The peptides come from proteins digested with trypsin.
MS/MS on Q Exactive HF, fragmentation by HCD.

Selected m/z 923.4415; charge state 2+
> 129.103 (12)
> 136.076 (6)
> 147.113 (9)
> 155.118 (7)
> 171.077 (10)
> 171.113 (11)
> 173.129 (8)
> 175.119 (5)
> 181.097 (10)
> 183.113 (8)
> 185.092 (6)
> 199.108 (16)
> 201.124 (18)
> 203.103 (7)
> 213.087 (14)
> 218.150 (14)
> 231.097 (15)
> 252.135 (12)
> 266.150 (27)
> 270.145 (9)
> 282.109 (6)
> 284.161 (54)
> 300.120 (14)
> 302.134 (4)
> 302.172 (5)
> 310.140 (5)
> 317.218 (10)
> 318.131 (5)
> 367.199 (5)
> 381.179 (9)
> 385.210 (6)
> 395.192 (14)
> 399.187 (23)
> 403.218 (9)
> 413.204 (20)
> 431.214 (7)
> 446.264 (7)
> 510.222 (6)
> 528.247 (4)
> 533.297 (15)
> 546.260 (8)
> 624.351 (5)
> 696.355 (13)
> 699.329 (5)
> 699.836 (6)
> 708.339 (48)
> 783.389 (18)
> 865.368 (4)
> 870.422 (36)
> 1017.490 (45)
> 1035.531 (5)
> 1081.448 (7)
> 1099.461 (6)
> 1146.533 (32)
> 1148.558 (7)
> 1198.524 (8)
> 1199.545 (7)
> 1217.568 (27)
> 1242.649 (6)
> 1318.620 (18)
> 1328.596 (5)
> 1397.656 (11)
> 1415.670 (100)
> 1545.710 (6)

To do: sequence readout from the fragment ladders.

A neutral mass of 1844.868 Da follows from the precursor at m/z 923.4415 with charge 2+.

y series, read from the C-terminus, beginning at water plus a proton (19.018):
y1 147.113: +128.095 = K
y2 218.150: +71.037 = A
y3 317.218: +99.068 = V
y4 446.264: +129.046 = E
y5 533.297: +87.033 = S
y6 696.355: +163.058 = Y
y7 783.389: +87.034 = S
y8 870.422: +87.033 = S
y9 1017.490: +147.068 = F
y10 1146.533: +129.043 = E
y11 1217.568: +71.035 = A
y12 1318.620: +101.052 = T
y13 1415.670: +97.050 = P
From: last y ion; to: whole peptide (MH+); difference: 430.21 = a stretch that the mass alone does not identify

The b ladder begins at 1.007 (a proton) and is read from the N-terminus:
b2 201.124: +200.117 = a mass that would fit L/I + S, or T + V
b3 302.172: +101.048 = T
b4 431.214: +129.042 = E

These steps get as far as <gap 200.117>TEPTAEFSSYSEVAK, leaving the gaps open.

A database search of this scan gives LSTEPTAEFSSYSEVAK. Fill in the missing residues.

Gap 200.117 -> LS (200.116)
Total: 1844.868 Da calculated, 1844.868 Da from the precursor.

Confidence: 99%
Ion assignments: 129.10 [y1-H2O], 136.08 [imm Y], 147.11 [y1], 171.11 [int VA], 173.13 [a2], 181.10 [int PT-H2O], 183.11 [b2-H2O], 199.11 [int PT], 201.12 [b2], 203.10 [int TE-CO], 213.09 [int TE-H2O], 218.15 [y2], 231.10 [int TE], 252.14 [int PTA-H2O], 270.15 [int PTA], 284.16 [b3-H2O], 300.12 [int STE-H2O], 302.13 [int TAE], 302.17 [b3], 317.22 [y3], 318.13 [int STE], 399.19 [int EPTA], 403.22 [a4], 413.20 [b4-H2O], 431.21 [b4], 446.26 [y4], 533.30 [y5], 546.26 [int PTAEF], 696.36 [y6], 699.33 [y13-H2O²⁺], 699.84 [y13-H2O²⁺ iso1], 708.34 [y13²⁺], 783.39 [y7], 870.42 [y8], 1017.49 [y9], 1146.53 [y10], 1217.57 [y11], 1318.62 [y12], 1397.66 [y13-H2O], 1415.67 [y13]